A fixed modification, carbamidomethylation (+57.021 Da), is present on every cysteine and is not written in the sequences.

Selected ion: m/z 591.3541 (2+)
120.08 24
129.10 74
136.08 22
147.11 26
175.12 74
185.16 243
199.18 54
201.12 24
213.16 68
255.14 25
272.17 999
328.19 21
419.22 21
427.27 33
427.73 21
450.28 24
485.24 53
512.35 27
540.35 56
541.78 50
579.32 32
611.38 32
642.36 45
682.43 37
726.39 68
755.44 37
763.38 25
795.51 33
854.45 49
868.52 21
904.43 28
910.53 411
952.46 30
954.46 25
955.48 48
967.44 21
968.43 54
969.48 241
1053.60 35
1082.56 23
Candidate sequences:
1. KGQLIAAIDPR: very high
Calculated mass: 1180.6928 Da; Error: +0.7 ppm; Bond coverage: 9 of 10; Stretches of unproven order: G2-Q3
Peak identities: 175.12: y1, 255.14: y2-NH3, 272.17: y2, 427.27: b4, 512.35: a5, 540.35: b5, 611.38: b6, 642.36: y6, 682.43: b7, 755.44: y7, 795.51: b8, 868.52: y8, 910.53: b9, 1053.60: y10
Likely interfering peptide: VIDQFEFRK [z=2] - 147.11: y1, 213.16: b2, 328.19: b3, 450.28: y3, 579.32: y4, 726.39: y5, 854.45: y6, 969.48: y7, 1082.56: y8

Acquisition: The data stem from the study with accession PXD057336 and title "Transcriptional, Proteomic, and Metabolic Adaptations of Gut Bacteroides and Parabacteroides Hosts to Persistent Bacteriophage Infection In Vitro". The protease used was trypsin. Precursors were fragmented using HCD; instrument: Orbitrap Exploris 480.